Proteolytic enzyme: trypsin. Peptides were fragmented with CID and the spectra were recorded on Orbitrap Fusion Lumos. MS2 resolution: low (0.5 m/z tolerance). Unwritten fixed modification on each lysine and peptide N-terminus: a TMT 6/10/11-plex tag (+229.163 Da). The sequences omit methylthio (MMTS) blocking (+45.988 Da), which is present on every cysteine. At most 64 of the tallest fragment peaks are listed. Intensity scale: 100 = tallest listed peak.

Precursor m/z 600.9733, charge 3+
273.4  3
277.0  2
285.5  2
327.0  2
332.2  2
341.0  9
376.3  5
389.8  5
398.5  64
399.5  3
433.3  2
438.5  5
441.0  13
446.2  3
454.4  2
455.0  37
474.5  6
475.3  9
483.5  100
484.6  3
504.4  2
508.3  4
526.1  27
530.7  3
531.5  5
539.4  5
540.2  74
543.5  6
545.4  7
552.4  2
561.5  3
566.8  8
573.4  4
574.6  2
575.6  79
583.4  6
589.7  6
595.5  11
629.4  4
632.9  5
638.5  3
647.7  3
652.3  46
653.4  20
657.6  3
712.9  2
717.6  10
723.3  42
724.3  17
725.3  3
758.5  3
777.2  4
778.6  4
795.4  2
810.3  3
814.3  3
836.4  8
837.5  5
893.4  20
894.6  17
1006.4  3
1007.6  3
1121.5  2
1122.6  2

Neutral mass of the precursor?
Taking the proton mass 1.00728 off the m/z and then multiplying by 3 gives 1799.898 Da.

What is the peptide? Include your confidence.
AHNQDLGLAGSCLAR
Match confidence: 0.99
Next best: none

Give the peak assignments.
- 341.0: b4++
- 398.5: b5++
- 455.0: b6++
- 483.5: b7++
- 508.3: y4
- 540.2: b8++
- 575.6: b9++
- 652.3: y6
- 653.4: y6 isotope
- 723.3: y7
- 724.3: y7 isotope
- 778.6: b13++
- 795.4: b5
- 836.4: y8
- 837.5: y8 isotope
- 893.4: y9
- 1121.5: y11
- 1122.6: y11 isotope

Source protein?
Collagen alpha-2(IV) chain (COL4A2, P08572), residues 1526 to 1540.

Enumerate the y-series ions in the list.
y4, y6, y7, y8, y9 and y11.

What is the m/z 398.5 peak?
m/z 398.5, ion b5++, the first 5 residues (AHNQD), charge 2+.

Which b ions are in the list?
b4, b5, b6, b7, b8, b9 and b13.